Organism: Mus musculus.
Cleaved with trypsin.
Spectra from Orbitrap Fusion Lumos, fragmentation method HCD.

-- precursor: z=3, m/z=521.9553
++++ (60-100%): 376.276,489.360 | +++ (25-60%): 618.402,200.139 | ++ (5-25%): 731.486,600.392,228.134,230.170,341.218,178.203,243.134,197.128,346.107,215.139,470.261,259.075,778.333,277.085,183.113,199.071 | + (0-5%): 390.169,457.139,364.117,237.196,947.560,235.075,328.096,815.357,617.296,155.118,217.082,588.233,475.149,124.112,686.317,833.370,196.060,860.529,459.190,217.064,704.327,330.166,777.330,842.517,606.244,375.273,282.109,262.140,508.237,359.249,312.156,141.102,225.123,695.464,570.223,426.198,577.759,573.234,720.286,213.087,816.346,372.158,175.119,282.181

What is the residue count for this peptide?
It has 11 residues.

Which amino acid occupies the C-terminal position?
Lysine, K.

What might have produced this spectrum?
NLIEM(+15.99)SELEIK(+229.16)
ID confidence: 0.99

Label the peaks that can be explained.
199.07 int SE-H2O; 200.14 a2; 215.14 int IE-CO; 217.06 int M(+15.99)S-H2O; 217.08 int SE; 225.12 int IE-H2O; 228.13 b2; 230.17 cleaved tag; 235.08 int M(+15.99)S; 243.13 int IE; 259.08 int EM(+15.99)-H2O; 277.09 int EM(+15.99); 312.16 int SEL-H2O; 330.17 int SEL; 341.22 b3; 346.11 int EM(+15.99)S-H2O; 359.25 y1-NH3; 364.12 int EM(+15.99)S; 372.16 int IEM(+15.99)-H2O; 376.28 y1; 390.17 int IEM(+15.99); 470.26 b4; 489.36 y2; 600.39 y3-H2O; 617.30 b5; 618.40 y3; 686.32 b6-H2O; 704.33 b6; 731.49 y4; 815.36 b7-H2O; 816.35 b7-NH3; 833.37 b7; 842.52 y5-H2O; 860.53 y5; 947.56 y6

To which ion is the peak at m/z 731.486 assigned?
m/z 731.486 = y4; the last 4 residues (LEIK), charge 1+.

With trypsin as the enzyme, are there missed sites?
None present.

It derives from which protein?
Sorting nexin-5 (Snx5, Q9D8U8), residues 375 to 385.